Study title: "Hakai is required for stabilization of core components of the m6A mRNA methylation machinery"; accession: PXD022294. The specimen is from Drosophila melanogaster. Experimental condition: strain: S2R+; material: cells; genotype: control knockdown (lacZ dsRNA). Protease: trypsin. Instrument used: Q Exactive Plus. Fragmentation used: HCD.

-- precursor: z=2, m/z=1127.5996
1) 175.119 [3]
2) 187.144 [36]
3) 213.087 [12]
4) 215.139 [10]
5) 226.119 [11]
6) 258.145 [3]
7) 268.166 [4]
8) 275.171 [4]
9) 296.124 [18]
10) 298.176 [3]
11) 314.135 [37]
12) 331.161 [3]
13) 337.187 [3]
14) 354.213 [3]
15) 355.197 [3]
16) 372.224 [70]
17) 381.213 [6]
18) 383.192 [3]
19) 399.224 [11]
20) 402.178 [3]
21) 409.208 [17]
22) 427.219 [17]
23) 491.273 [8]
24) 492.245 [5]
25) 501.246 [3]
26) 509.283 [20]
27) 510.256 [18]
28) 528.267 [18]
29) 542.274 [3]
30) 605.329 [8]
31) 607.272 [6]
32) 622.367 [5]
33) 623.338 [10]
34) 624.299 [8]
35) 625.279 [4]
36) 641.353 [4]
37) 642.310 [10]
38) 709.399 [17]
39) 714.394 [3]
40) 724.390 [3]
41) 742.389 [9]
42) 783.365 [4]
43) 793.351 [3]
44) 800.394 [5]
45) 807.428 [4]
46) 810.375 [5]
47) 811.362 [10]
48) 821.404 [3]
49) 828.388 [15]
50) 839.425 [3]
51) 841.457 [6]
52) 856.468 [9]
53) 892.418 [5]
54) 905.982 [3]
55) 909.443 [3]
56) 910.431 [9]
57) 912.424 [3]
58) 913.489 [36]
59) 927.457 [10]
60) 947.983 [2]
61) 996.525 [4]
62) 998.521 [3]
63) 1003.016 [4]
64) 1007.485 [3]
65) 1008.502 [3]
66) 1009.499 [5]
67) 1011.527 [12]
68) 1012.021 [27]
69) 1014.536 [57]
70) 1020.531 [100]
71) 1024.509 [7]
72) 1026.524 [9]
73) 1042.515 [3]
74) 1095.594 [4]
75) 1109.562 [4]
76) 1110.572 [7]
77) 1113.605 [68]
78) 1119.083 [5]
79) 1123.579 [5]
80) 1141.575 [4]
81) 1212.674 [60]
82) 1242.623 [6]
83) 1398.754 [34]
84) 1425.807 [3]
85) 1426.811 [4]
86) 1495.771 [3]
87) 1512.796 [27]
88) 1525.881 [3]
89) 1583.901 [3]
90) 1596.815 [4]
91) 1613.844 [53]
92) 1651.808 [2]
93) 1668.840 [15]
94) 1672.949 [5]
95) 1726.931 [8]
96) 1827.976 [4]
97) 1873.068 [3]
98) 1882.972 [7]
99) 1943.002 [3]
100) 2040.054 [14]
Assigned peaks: 275.171 y2; 372.224 y3; 509.283 y4; 622.367 y5; 709.399 y6; 856.468 y7; 913.489 y8; 1014.536 y9; 1113.605 y10; 1212.674 y11; 1398.754 y12; 1512.796 y13; 1613.844 y14; 807.428 y14++; 1726.931 y15; 1827.976 y16; 1943.002 y17; 2040.054 y18; 1020.531 y18++; 215.139 b2; 427.219 b4; 528.267 b5; 641.353 b6; 1042.515 b9; 1882.972 b17; 258.145 y2-NH3; 354.213 y3-H2O; 355.197 y3-NH3; 491.273 y4-H2O; 996.525 y9-H2O; 1095.594 y10-H2O; 1495.771 y13-NH3; 1596.815 y14-NH3; 905.982 y16-NH3++; 1011.527 y18-H2O++; 1012.021 y18-NH3++; 409.208 b4-H2O; 510.256 b5-H2O; 623.338 b6-H2O; 724.390 b7-H2O; 1024.509 b9-H2O; 1123.579 b10-H2O; 187.144 a2; 399.224 a4; 1119.083 parent-NH3++; 213.087 PD internal; 226.119 PQ internal; 296.124 PDT-H2O internal; 314.135 PDT internal; 402.178 TNW internal; 501.246 TNWV internal; 642.310 PDTITN internal
Assignment: TIPDTITNWVVTGFSLHPQK (0.99)
Chemical formula: C104H160N26O30 | Matched intensity: 79% | Backbone bonds with an ion: 17 of 19 | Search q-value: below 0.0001 | Precursor neutral mass: 2253.185 Da | Residues the ladder does not order: T1-I2, Q19-K20